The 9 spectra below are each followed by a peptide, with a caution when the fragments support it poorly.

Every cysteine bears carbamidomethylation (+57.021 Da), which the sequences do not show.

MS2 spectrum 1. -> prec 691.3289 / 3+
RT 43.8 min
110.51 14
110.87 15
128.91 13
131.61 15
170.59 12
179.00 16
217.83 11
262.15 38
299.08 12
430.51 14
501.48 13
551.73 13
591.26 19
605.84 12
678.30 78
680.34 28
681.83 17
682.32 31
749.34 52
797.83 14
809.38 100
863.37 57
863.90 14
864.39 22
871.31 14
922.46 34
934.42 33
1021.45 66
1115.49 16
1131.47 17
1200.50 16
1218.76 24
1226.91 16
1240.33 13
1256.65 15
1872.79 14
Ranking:
#1 IHVSDQELQSANASVDDSR picked at isotope +1 0.90
Chemical formula: C83H135N27O35
Protein match: Ubiquitin-like modifier-activating enzyme 1 (UBA1, P22314)
Position in protein: 807-825
Species: Homo sapiens
Peak assignments:
110.51 14 = n/a
110.87 15 = n/a
128.91 13 = n/a
131.61 15 = n/a
170.59 12 = n/a
179.00 16 = n/a
217.83 11 = n/a
262.15 38 = y2+
299.08 12 = n/a
430.51 14 = n/a
501.48 13 = n/a
551.73 13 = n/a
591.26 19 = n/a
605.84 12 = n/a
678.30 78 = y6+
680.34 28 = b6+
681.83 17 = n/a
682.32 31 = n/a
749.34 52 = y7+
797.83 14 = n/a
809.38 100 = b7+
863.37 57 = y8+
863.90 14 = n/a
864.39 22 = n/a
871.31 14 = n/a
922.46 34 = b8+
934.42 33 = y9+
1021.45 66 = y10+
1115.49 16 = n/a
1131.47 17 = n/a
1200.50 16 = n/a
1218.76 24 = n/a
1226.91 16 = n/a
1240.33 13 = n/a
1256.65 15 = n/a
1872.79 14 = n/a

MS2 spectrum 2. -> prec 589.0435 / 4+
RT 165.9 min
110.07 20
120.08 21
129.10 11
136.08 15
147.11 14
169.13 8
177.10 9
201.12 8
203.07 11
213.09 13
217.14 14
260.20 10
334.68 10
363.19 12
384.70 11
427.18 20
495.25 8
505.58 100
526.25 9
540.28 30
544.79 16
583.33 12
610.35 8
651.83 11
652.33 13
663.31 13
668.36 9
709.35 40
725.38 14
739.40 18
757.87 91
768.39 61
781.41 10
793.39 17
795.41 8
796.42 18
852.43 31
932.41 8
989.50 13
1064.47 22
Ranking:
#1 (+43.01)-GPKVDIDAPDVDVHGPDWHLK 0.99
Chemical formula: C105H157N29O33
Protein match: Neuroblast differentiation-associated protein AHNAK (AHNAK, Q09666)
Species: Homo sapiens
Peak assignments:
110.07 20 = immonium H
120.08 21 = n/a
129.10 11 = y1-H2O+
136.08 15 = n/a
147.11 14 = y1+
169.13 8 = n/a
177.10 9 = n/a
201.12 8 = n/a
203.07 11 = n/a
213.09 13 = internal PD
217.14 14 = n/a
260.20 10 = y2+
334.68 10 = n/a
363.19 12 = n/a
384.70 11 = b7++
427.18 20 = internal PDVD
495.25 8 = y8++
505.58 100 = y13+++
526.25 9 = b10++
540.28 30 = b5+
544.79 16 = y9++
583.33 12 = y4+
610.35 8 = n/a
651.83 11 = y11++
652.33 13 = y11++ M+1
663.31 13 = internal PDVDVH
668.36 9 = internal PKVDID
709.35 40 = y12++
725.38 14 = n/a
739.40 18 = n/a
757.87 91 = y13++
768.39 61 = b7+
781.41 10 = n/a
793.39 17 = y14++
795.41 8 = y6+
796.42 18 = n/a
852.43 31 = y7+
932.41 8 = n/a
989.50 13 = y8+
1064.47 22 = n/a

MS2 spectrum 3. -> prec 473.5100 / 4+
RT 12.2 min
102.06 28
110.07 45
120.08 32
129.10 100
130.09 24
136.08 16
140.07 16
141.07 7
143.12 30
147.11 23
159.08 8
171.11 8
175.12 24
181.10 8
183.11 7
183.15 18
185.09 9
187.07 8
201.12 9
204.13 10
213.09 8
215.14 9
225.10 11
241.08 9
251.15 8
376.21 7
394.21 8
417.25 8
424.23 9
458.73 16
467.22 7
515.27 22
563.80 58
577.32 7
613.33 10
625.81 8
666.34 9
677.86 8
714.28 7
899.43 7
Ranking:
#1 AKSHLEVPLEENVNRR 0.99
Chemical formula: C80H135N27O26
Protein match: Coiled-coil domain-containing protein 124 (CCDC124, Q96CT7)
Position in protein: 120-135
Species: Homo sapiens
Peak assignments:
102.06 28 = immonium E
110.07 45 = immonium H
120.08 32 = n/a
129.10 100 = n/a
130.09 24 = n/a
136.08 16 = n/a
140.07 16 = n/a
141.07 7 = n/a
143.12 30 = n/a
147.11 23 = n/a
159.08 8 = n/a
171.11 8 = n/a
175.12 24 = y1+
181.10 8 = n/a
183.11 7 = b2-NH3+
183.15 18 = n/a
185.09 9 = n/a
187.07 8 = n/a
201.12 9 = n/a
204.13 10 = n/a
213.09 8 = n/a
215.14 9 = n/a
225.10 11 = n/a
241.08 9 = n/a
251.15 8 = n/a
376.21 7 = y9+++
394.21 8 = y6++
417.25 8 = n/a
424.23 9 = b4+
458.73 16 = y7++
467.22 7 = n/a
515.27 22 = y8++
563.80 58 = y9++
577.32 7 = n/a
613.33 10 = y10++
625.81 8 = n/a
666.34 9 = n/a
677.86 8 = y11++
714.28 7 = n/a
899.43 7 = y7-NH3+

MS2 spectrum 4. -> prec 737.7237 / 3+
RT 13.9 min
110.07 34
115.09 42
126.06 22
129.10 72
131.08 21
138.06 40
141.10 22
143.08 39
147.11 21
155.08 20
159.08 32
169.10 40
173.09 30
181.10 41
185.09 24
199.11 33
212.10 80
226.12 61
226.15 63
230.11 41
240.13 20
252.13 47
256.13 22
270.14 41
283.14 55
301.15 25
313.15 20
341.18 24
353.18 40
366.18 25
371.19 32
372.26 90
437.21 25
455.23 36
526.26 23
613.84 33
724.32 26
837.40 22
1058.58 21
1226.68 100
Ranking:
#1 AASAATAAPTATPAAQESGTIPKK 0.90
Chemical formula: C94H159N27O34
Protein match: Alkyldihydroxyacetonephosphate synthase, peroxisomal (AGPS, O00116)
Position in protein: 63-86
Species: Homo sapiens
Peak assignments:
110.07 34 = n/a
115.09 42 = a2+
126.06 22 = n/a
129.10 72 = y1-H2O+
131.08 21 = internal AS-CO
138.06 40 = n/a
141.10 22 = internal AP-CO
143.08 39 = b2+
147.11 21 = y1+
155.08 20 = internal AT-H2O
159.08 32 = internal AS
169.10 40 = internal AP
173.09 30 = internal AT
181.10 41 = internal PT-H2O
185.09 24 = n/a
199.11 33 = internal PT
212.10 80 = b3-H2O+
226.12 61 = n/a
226.15 63 = internal PK
230.11 41 = b3+
240.13 20 = internal AAP
252.13 47 = internal APT-H2O
256.13 22 = n/a
270.14 41 = internal APT
283.14 55 = b4-H2O+
301.15 25 = b4+
313.15 20 = n/a
341.18 24 = internal TAAP
353.18 40 = n/a
366.18 25 = n/a
371.19 32 = internal PTAT
372.26 90 = y3+
437.21 25 = n/a
455.23 36 = b6-H2O+
526.26 23 = b7-H2O+
613.84 33 = y12++
724.32 26 = n/a
837.40 22 = n/a
1058.58 21 = y10+
1226.68 100 = y12+

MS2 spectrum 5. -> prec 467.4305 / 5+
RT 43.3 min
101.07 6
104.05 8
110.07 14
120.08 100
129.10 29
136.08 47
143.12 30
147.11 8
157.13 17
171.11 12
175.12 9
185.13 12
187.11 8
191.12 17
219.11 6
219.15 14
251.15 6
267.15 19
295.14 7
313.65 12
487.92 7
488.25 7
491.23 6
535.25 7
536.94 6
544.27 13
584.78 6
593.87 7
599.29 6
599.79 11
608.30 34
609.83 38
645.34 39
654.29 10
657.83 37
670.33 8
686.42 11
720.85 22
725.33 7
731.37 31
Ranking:
#1 GKMSSYAFFVQTCREEHKK 0.90
Chemical formula: C102H157N29O30S2
Peak assignments:
101.07 6 = immonium Q
104.05 8 = immonium M
110.07 14 = immonium H
120.08 100 = immonium F
129.10 29 = y1-H2O+
136.08 47 = immonium Y
143.12 30 = n/a
147.11 8 = y1+
157.13 17 = n/a
171.11 12 = n/a
175.12 9 = n/a
185.13 12 = n/a
187.11 8 = n/a
191.12 17 = internal AF-CO
219.11 6 = internal AF
219.15 14 = n/a
251.15 6 = n/a
267.15 19 = internal FF-CO
295.14 7 = internal FF
313.65 12 = n/a
487.92 7 = y11+++
488.25 7 = y11+++ M+1
491.23 6 = b5+
535.25 7 = n/a
536.94 6 = y12+++
544.27 13 = y8++
584.78 6 = n/a
593.87 7 = n/a
599.29 6 = y9-H2O++
599.79 11 = y9-NH3++
608.30 34 = y9++
609.83 38 = n/a
645.34 39 = n/a
654.29 10 = b6+
657.83 37 = y10++
670.33 8 = n/a
686.42 11 = n/a
720.85 22 = n/a
725.33 7 = b7+
731.37 31 = y11++

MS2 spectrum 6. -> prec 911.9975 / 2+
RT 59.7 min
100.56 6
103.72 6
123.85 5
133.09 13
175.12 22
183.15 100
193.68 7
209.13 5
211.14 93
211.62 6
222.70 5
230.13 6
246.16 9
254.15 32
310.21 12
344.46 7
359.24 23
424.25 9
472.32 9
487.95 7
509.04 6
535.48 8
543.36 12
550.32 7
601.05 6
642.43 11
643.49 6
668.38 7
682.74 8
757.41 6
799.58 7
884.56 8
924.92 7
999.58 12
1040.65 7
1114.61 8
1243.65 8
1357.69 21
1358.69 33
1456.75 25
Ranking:
#1 (+43.01)-LPIVNEDDELVAIIAR 0.99
Chemical formula: C80H135N21O27
Protein match: Inosine-5'-monophosphate dehydrogenase 2 (IMPDH2, P12268)
Position in protein: 209-224
Species: Homo sapiens
Peak assignments:
100.56 6 = n/a
103.72 6 = n/a
123.85 5 = n/a
133.09 13 = n/a
175.12 22 = y1+
183.15 100 = n/a
193.68 7 = n/a
209.13 5 = n/a
211.14 93 = n/a
211.62 6 = n/a
222.70 5 = n/a
230.13 6 = n/a
246.16 9 = y2+
254.15 32 = b2+
310.21 12 = internal PIV
344.46 7 = n/a
359.24 23 = y3+
424.25 9 = internal PIVN
472.32 9 = y4+
487.95 7 = n/a
509.04 6 = n/a
535.48 8 = n/a
543.36 12 = y5+
550.32 7 = n/a
601.05 6 = n/a
642.43 11 = y6+
643.49 6 = n/a
668.38 7 = n/a
682.74 8 = n/a
757.41 6 = n/a
799.58 7 = n/a
884.56 8 = y8+
924.92 7 = n/a
999.58 12 = y9+
1040.65 7 = n/a
1114.61 8 = y10+
1243.65 8 = y11+
1357.69 21 = y12+
1358.69 33 = y12+ M+1
1456.75 25 = y13+

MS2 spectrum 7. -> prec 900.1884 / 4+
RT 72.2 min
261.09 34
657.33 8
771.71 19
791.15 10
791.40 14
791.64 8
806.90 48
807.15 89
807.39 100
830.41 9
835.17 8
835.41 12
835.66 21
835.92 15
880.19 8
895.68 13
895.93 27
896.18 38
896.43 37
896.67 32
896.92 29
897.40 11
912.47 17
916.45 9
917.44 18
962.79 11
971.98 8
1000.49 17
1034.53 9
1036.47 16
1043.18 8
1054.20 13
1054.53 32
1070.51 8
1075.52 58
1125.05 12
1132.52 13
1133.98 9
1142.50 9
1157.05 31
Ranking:
#1 EMLPGALHGELHPSEGPWGAPREDM(+15.99)TPLNLSSR 0.90
Chemical formula: C155H241N45O50S2
Protein match: Protein Wiz (WIZ, O95785)
Position in protein: 1188-1220
Species: Homo sapiens
Peak assignments:
261.09 34 = b2+
657.33 8 = n/a
771.71 19 = y21+++
791.15 10 = n/a
791.40 14 = n/a
791.64 8 = n/a
806.90 48 = y30++++
807.15 89 = y30++++ M+1
807.39 100 = y30++++ M+2
830.41 9 = y15++
835.17 8 = n/a
835.41 12 = n/a
835.66 21 = n/a
835.92 15 = n/a
880.19 8 = n/a
895.68 13 = p-H2O++++
895.93 27 = p-NH3++++
896.18 38 = p-NH3++++ M+1
896.43 37 = n/a
896.67 32 = n/a
896.92 29 = n/a
897.40 11 = n/a
912.47 17 = n/a
916.45 9 = n/a
917.44 18 = n/a
962.79 11 = y26+++
971.98 8 = y17++
1000.49 17 = y18++
1034.53 9 = y9+
1036.47 16 = n/a
1043.18 8 = y29+++
1054.20 13 = n/a
1054.53 32 = n/a
1070.51 8 = n/a
1075.52 58 = y30+++
1125.05 12 = y21-CH4SO++
1132.52 13 = y10-NH3+
1133.98 9 = n/a
1142.50 9 = n/a
1157.05 31 = y21++

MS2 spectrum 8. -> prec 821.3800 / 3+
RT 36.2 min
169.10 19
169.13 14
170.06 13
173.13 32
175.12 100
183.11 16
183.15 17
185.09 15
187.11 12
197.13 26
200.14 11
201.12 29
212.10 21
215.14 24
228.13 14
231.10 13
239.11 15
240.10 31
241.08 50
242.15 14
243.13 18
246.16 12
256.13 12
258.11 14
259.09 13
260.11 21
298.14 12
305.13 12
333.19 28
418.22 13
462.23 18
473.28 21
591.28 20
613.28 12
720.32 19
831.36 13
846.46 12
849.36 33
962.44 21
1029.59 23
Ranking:
#1 KMQQNIQ(+0.98)ELEEQLEEEESAR 0.35
#2 KMQQNIQELEEQ(+0.98)LEEEESAR 0.25
#3 KMQQN(+0.98)IQELEEQLEEEESAR 0.15
#4 KMQQ(+0.98)NIQELEEQLEEEESAR 0.05
#5 something unlisted 0.20
Too few site-determining ions to place the modification firmly.
Peak assignments (top candidate):
169.10 19 = n/a
169.13 14 = n/a
170.06 13 = n/a
173.13 32 = n/a
175.12 100 = y1+
183.11 16 = n/a
183.15 17 = n/a
185.09 15 = n/a
187.11 12 = n/a
197.13 26 = n/a
200.14 11 = n/a
201.12 29 = n/a
212.10 21 = n/a
215.14 24 = n/a
228.13 14 = n/a
231.10 13 = n/a
239.11 15 = n/a
240.10 31 = n/a
241.08 50 = n/a
242.15 14 = n/a
243.13 18 = n/a
246.16 12 = y2+
256.13 12 = n/a
258.11 14 = n/a
259.09 13 = n/a
260.11 21 = n/a
298.14 12 = n/a
305.13 12 = n/a
333.19 28 = y3+
418.22 13 = n/a
462.23 18 = y4+
473.28 21 = n/a
591.28 20 = y5+
613.28 12 = b5-NH3+
720.32 19 = y6+
831.36 13 = y7-H2O+
846.46 12 = n/a
849.36 33 = y7+
962.44 21 = y8+
1029.59 23 = n/a

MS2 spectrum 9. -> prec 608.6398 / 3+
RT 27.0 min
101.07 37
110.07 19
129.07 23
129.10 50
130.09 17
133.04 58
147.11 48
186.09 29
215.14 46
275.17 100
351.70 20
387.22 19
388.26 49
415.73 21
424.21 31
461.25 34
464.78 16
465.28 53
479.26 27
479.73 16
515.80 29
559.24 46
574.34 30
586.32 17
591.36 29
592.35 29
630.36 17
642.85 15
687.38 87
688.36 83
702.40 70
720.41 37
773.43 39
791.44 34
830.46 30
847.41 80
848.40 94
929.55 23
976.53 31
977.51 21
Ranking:
#1 EIVHLQAGQ(+0.98)CGNQIGAK 0.85
#2 EIVHLQAGQCGNQIGAK picked at isotope +1 0.05
Chemical formula: C76H126N24O26S
Peak assignments (top candidate):
101.07 37 = immonium Q
110.07 19 = immonium H
129.07 23 = internal AG
129.10 50 = y1-H2O+
130.09 17 = y1-NH3+
133.04 58 = immonium C(cam)
147.11 48 = y1+
186.09 29 = n/a
215.14 46 = a2+
275.17 100 = y3+
351.70 20 = b6-H2O++
387.22 19 = b7-H2O++
388.26 49 = y4+
415.73 21 = b8-H2O++
424.21 31 = y8++
461.25 34 = b4-H2O+
464.78 16 = n/a
465.28 53 = n/a
479.26 27 = b4+
479.73 16 = n/a
515.80 29 = n/a
559.24 46 = n/a
574.34 30 = b5-H2O+
586.32 17 = n/a
591.36 29 = n/a
592.35 29 = b5+
630.36 17 = y6+
642.85 15 = n/a
687.38 87 = y7+
688.36 83 = n/a
702.40 70 = b6-H2O+
720.41 37 = b6+
773.43 39 = b7-H2O+
791.44 34 = b7+
830.46 30 = b8-H2O+
847.41 80 = y8+
848.40 94 = n/a
929.55 23 = n/a
976.53 31 = n/a
977.51 21 = b9+

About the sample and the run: The sample analysed here came from Homo sapiens. Protease for the digest: trypsin. Method used for fragmentation: HCD.